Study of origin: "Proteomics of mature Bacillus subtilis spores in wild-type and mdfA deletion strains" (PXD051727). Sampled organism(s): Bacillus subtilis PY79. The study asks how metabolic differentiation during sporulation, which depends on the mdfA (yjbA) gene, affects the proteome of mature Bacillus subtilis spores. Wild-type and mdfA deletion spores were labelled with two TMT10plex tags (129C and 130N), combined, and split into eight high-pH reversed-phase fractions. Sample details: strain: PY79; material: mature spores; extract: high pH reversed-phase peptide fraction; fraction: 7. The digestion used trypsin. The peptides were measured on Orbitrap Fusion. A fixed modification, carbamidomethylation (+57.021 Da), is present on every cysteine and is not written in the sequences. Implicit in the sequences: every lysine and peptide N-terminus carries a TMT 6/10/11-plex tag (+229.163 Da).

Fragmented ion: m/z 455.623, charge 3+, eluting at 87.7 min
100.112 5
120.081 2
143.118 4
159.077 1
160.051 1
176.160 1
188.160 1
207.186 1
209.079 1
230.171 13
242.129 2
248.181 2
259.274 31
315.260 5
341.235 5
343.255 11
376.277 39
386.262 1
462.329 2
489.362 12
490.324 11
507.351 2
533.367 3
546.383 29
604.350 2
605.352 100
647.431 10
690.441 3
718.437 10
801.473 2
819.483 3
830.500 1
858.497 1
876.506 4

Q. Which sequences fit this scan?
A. LFDITGLK - confident, 99%

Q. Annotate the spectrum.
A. imm(F) (120.081); TG internal (159.077); tag ion (230.171); a1 (315.260); b1 (343.255); y1 (376.277); a2 (462.329); y2 (489.362); b2 (490.324); y3 (546.383); b3 (605.352); y4 (647.431); a4 (690.441); b4 (718.437); b5-18 (801.473); b5 (819.483); b6-18 (858.497); b6 (876.506)